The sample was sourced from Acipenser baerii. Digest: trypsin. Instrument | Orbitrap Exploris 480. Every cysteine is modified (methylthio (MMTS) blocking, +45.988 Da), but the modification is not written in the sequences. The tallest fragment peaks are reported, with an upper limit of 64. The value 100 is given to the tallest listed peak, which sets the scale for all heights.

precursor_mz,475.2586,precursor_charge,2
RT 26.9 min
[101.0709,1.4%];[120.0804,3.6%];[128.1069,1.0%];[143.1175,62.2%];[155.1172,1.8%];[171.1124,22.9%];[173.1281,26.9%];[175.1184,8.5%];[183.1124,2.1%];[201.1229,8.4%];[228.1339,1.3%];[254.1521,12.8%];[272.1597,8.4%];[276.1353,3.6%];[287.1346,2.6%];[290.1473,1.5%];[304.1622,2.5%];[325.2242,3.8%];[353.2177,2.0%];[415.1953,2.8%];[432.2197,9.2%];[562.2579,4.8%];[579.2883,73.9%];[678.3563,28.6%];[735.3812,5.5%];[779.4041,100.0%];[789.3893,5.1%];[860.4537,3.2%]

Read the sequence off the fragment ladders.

A neutral mass of 948.503 Da follows from the precursor at m/z 475.2586 with charge 2+.

y ladder, starting at 19.018 for water plus a proton, read from the C-terminus:
y1 175.1184: +156.1006 = R
y2 304.1622: +129.0438 = E
y3 432.2197: +128.0575 = Q
y4 579.2883: +147.0686 = F
y5 678.3563: +99.0680 = V
y6 779.4041: +101.0478 = T
Spacing between the final y ion and MH+: 170.11 = maybe A + V, or G + L/I; order not shown

We read the b series from the N-terminus, starting from a proton (1.007):
b2 171.1124: +170.1051 = maybe A + V, or G + L/I; order not shown
b3 272.1597: +101.0473 = T

That gives <170.1051>TVFQER; these steps do not settle the rest.

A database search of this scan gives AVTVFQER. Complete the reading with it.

170.1051 = AV (calculated 170.106)
Whole peptide: calculated 948.503 Da, measured 948.503.

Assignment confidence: 99%
Interpreted peaks: 175.12 = y(1) | 304.16 = y(2) | 432.22 = y(3) | 579.29 = y(4) | 290.15 = y(4)²⁺ | 678.36 = y(5) | 779.40 = y(6) | 171.11 = b(2) | 272.16 = b(3) | 287.13 = y(2)-NH3 | 415.20 = y(3)-NH3 | 562.26 = y(4)-NH3 | 860.45 = y(7)-H2O | 254.15 = b(3)-H2O | 353.22 = b(4)-H2O | 143.12 = a(2) | 173.13 = int. VT-CO | 183.11 = int. VT-H2O | 201.12 = int. VT | 276.14 = int. FQ | 101.07 = immonium Q | 120.08 = immonium F